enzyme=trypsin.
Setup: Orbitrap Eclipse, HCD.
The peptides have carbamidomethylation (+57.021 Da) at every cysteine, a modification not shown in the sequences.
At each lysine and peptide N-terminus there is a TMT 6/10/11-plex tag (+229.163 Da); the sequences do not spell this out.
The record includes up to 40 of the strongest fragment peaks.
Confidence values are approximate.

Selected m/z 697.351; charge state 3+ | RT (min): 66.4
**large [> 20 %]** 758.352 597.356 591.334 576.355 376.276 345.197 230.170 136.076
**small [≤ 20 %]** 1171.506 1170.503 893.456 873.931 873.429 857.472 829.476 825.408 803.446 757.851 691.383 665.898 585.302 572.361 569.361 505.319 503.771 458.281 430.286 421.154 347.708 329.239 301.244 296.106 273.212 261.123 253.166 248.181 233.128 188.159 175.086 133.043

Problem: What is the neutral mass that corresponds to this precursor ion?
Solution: Subtract 1.00728 from the m/z and multiply the result by 3: 2089.031 Da.

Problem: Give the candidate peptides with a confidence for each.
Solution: DIRPYCYW[Oxidation]DAEK
Confidence: very likely, 90%
Next best: n/a

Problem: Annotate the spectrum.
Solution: 133.043 -> imm C(cam), 136.076 -> imm Y, 230.170 -> tag ion, 233.128 -> internal PY-CO, 253.166 -> y(2)++, 261.123 -> internal PY, 345.197 -> b(1)+, 347.708 -> b(4)-NH3++, 376.276 -> y(1)+, 421.154 -> internal PYC, 430.286 -> a(2)+, 458.281 -> b(2)+, 505.319 -> y(2)+, 576.355 -> y(3)+, 597.356 -> b(3)-NH3+, 691.383 -> y(4)+, 757.851 -> b(9)++, 758.352 -> b(9)++ 13C, 857.472 -> b(5)-NH3+, 873.429 -> y(11)++, 873.931 -> y(11)++ 13C, 893.456 -> y(5)+

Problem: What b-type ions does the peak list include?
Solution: b1, b2 and b9.

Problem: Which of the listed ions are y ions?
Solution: y1, y2, y3, y4, y5 and y11.

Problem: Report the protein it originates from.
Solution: Aspartate aminotransferase, cytoplasmic (Got1, P05201), residues 155 to 166.